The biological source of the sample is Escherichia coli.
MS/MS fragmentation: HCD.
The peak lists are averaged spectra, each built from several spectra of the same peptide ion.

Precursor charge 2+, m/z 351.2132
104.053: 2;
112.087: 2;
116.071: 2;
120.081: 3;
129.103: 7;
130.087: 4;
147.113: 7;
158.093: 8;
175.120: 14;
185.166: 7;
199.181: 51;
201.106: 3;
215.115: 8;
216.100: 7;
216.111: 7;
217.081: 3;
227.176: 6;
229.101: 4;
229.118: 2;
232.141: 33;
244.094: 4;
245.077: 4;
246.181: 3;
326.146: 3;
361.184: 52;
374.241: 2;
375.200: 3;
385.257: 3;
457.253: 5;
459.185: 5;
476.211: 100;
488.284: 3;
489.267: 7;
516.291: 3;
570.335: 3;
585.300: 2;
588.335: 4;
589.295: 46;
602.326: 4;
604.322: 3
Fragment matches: 129.10 -> y1-H2O | 130.09 -> y1-NH3 | 147.11 -> y1 | 185.17 -> a2 | 246.18 -> y2 | 374.24 -> y4 | 489.27 -> y5 | 588.34 -> y6
ID: LVDAGVK (0.70) / LVEGGVK (0.20)